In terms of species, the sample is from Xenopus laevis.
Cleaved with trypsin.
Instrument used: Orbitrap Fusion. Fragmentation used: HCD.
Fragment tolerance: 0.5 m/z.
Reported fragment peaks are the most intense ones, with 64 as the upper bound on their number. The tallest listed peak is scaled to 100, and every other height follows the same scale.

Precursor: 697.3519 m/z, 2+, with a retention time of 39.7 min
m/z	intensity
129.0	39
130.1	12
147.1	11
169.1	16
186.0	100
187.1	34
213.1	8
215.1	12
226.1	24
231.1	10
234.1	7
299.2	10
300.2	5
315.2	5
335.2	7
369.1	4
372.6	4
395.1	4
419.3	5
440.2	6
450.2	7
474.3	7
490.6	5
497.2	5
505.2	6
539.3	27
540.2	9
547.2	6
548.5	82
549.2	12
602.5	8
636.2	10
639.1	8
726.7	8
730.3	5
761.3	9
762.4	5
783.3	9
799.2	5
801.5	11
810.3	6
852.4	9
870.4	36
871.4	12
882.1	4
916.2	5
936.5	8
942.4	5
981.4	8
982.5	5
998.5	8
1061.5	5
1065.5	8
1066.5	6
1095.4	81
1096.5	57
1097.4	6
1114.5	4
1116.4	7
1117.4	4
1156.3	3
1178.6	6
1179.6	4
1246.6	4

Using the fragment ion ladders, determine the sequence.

Neutral precursor mass: 1392.689 Da, from m/z 697.3519 at charge 2+.

The y series goes from the C-terminus, and its starting value is water plus a proton (19.018):
y1 147.1: +128.1 = K/Q
y2 234.1: +87.0 = S
y3 335.2: +101.1 = T
y4 450.2: +115.0 = D
y5 549.2: +99.0 = V
y6 636.2: +87.0 = S
y7 783.3: +147.1 = F
y8 870.4: +87.1 = S
y9 998.5: +128.1 = K/Q
y10 1095.4: +96.9 = P
Last y -> MH+ (whole peptide): 298.3 = a gap, left open

b ions read from the N-terminal end; the starting point is a proton (1.007):
b2 186.0: +185.0 = a gap that fits A + N, or G + K/Q (order open)
b3 299.2: +113.2 = L/I

Combined: <gap 185.0>LP(K/Q)SFSVDTS(K/Q). These steps give only the mass of each gap. L stands for leucine or isoleucine, which have the same mass.

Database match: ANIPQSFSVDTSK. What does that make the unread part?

AN weighs 185.080, for the gap of 185.0.
Total: 1392.689 Da calculated, 1392.689 Da from the precursor.

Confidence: 99%
Assigned peaks:
147.1  y(1)
234.1  y(2)
335.2  y(3)
450.2  y(4)
549.2  y(5)
636.2  y(6)
783.3  y(7)
870.4  y(8)
998.5  y(9)
1095.4  y(10)
548.5  y(10)^2
186.0  b(2)
299.2  b(3)
129.0  y(1)-H2O
852.4  y(8)-H2O
981.4  y(9)-NH3
539.3  y(10)-H2O^2
169.1  b(2)-NH3
730.3  a(7)
871.4  y(8) M+1
982.5  y(9)-NH3 M+1
1096.5  y(10) M+1